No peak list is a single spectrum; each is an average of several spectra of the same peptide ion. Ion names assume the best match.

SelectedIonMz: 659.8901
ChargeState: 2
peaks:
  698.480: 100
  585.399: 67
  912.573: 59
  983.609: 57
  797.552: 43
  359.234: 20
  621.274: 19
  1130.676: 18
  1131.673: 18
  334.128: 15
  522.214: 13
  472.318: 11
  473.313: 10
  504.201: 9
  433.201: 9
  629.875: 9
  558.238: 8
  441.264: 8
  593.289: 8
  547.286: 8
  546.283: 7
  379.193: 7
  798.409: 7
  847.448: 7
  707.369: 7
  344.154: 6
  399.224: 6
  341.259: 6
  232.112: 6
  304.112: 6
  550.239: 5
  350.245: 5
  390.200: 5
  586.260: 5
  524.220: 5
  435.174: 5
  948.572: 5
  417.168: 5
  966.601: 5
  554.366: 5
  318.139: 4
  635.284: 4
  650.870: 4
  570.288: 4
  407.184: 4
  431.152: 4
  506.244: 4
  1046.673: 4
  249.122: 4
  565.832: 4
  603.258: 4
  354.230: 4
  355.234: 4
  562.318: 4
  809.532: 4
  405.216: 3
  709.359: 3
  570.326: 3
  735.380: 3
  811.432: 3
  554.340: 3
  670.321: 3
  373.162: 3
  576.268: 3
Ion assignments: 249.122 [int. TF]; 318.139 [b3-18]; 359.234 [y3]; 379.193 [a4]; 399.224 [int. ADVL]; 407.184 [b4]; 433.201 [int. FADV]; 435.174 [int. TFAD]; 441.264 [int. DVLI]; 472.318 [y4]; 504.201 [b5-18]; 522.214 [b5]; 565.832 [y10^2]; 585.399 [y5]; 593.289 [a6]; 621.274 [b6]; 650.870 [prec-18^2]; 698.480 [y6]; 797.552 [y7]; 847.448 [b8]; 912.573 [y8]; 983.609 [y9]; 1130.676 [y10]; 1131.673 [y10 13C]
First choice: STFADVLIILAR (prob. 0.99)
Chemical formula: C61H103N15O17 | Cleavages seen: 8 of 11

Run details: The sample material stems from Zea mays. Fragmentation technique: CID.